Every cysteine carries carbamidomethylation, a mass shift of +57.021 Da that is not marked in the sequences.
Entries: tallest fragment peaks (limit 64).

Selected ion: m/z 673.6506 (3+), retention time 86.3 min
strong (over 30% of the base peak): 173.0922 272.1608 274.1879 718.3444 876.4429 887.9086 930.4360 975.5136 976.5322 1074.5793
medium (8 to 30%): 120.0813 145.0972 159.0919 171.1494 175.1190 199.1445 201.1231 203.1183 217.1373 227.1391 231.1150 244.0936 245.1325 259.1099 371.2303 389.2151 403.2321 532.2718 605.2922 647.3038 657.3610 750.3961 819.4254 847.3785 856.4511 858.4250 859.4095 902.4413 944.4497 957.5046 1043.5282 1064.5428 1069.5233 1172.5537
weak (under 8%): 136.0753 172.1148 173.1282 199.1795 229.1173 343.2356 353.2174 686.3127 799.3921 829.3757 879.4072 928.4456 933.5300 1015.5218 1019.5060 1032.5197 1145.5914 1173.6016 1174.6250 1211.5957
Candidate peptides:
1. MLAEREEALEEADELDR, confident
Elemental formula: C82H135N23O34S | Monoisotopic mass: 2017.9262 Da | Precursor error: +1.8 ppm | Explained intensity: 29% | Bonds covered: 11 of 16 | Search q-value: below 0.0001 | Precursor neutral mass: 2017.930 Da | Residues the ladder does not order: A3-E7, L15-D16
Identified fragments: 887.91 y15^2+ | 718.34 y6 | 930.44 b8 | 217.14 a2 | 847.38 y7 | 175.12 y1 | 647.30 y5 | 859.41 b7 | 532.27 y4 | 1043.53 b9 | 944.45 y16^2+ | 1172.55 b10 | 245.13 b2 | 403.23 y3 | 902.44 a8 | 1015.52 a9 | 879.41 y15-NH3^2+ | 829.38 y7-H2O
Further peaks fit a co-eluting peptide: TAVVVGTITDDVR/2 at m/z 673.37, with 173.09 b2 | 272.16 b3 | 274.19 y2 | 371.23 b4 | 389.22 y3 | 605.29 y5 | 819.43 y7 | 876.44 y8 | 975.51 y9 | 1074.58 y10

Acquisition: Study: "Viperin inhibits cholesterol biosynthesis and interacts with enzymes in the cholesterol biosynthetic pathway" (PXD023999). The biological material was derived from Homo sapiens. The study asks how the antiviral protein viperin affects cholesterol biosynthesis and which proteins it binds. FLAG-tagged viperin or empty vector was expressed in HEK293T cells, and anti-FLAG immunoprecipitates were analysed by label-free proteomics in triplicate to define the viperin interactome. Sample details: strain: HEK293T; material: cells; genotype: 3x-FLAG-viperin overexpression; treatment: anti-FLAG pull-down; extract: anti-FLAG immunoprecipitation. The protease here was trypsin. The peptide ions were fragmented by HCD; the mass spectrometer was Orbitrap Fusion.